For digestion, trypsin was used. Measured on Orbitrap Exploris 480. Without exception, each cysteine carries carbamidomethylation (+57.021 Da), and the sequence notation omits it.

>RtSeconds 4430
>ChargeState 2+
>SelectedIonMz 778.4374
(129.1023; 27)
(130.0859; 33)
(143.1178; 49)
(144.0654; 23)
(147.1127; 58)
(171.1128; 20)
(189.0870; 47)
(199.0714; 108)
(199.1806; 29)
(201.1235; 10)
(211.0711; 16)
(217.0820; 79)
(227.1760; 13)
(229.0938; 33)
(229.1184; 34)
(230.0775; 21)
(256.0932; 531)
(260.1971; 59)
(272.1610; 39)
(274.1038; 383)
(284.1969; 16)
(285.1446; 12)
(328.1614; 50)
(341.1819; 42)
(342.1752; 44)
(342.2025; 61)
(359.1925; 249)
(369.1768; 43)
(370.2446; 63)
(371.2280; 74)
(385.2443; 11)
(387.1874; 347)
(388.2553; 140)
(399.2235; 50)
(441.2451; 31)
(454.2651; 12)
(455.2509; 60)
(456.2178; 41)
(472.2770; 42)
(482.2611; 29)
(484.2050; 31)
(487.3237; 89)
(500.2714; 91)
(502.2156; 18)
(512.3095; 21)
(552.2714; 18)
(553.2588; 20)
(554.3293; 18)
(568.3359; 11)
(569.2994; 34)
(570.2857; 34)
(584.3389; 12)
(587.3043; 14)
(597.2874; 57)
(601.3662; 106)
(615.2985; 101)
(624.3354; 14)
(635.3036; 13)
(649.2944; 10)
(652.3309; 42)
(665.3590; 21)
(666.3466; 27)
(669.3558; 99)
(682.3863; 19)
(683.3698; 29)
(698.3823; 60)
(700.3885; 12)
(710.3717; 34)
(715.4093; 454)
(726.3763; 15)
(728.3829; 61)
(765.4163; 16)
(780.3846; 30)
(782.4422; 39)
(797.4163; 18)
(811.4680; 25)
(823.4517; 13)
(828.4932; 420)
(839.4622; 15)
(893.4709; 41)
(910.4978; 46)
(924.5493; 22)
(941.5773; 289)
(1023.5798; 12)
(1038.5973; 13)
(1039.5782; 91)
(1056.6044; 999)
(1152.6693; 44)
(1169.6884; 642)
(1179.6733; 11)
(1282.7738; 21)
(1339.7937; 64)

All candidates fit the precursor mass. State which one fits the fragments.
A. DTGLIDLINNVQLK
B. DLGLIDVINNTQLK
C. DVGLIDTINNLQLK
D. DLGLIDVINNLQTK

(A)
Count the b and y ions that match: 18 for A, 6 for B, 4 for C and 4 for D.

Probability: 99%
Fragment matches: 129.1023 y1-H2O, 130.0859 y1-NH3, 143.1178 int. GL-CO, 147.1127 y1, 171.1128 int. GL, 189.0870 a2, 199.0714 b2-H2O, 199.1806 int. LI-CO, 201.1235 int. ID-CO, 217.0820 b2, 227.1760 int. LI, 229.0938 int. NN, 229.1184 int. ID, 256.0932 b3-H2O, 260.1971 y2, 272.1610 int. TGL, 274.1038 b3, 284.1969 int. GLI, 328.1614 int. NNV, 342.1752 int. INN, 342.2025 int. LID, 359.1925 a4, 369.1768 b4-H2O, 370.2446 y3-H2O, 371.2280 y3-NH3, 385.2443 int. TGLI, 387.1874 b4, 388.2553 y3, 399.2235 int. GLID, 441.2451 int. INNV, 456.2178 int. NNVQ, 472.2770 a5, 482.2611 b5-H2O, 487.3237 y4, 500.2714 b5, 584.3389 y5-NH3, 587.3043 a6, 597.2874 b6-H2O, 601.3662 y5, 615.2985 b6, 698.3823 y6-NH3, 700.3885 a7, 710.3717 b7-H2O, 715.4093 y6, 728.3829 b7, 811.4680 y7-NH3, 823.4517 b8-H2O, 828.4932 y7, 924.5493 y8-NH3, 941.5773 y8, 1038.5973 y9-H2O, 1039.5782 y9-NH3, 1056.6044 y9, 1152.6693 y10-NH3, 1169.6884 y10, 1282.7738 y11, 1339.7937 y12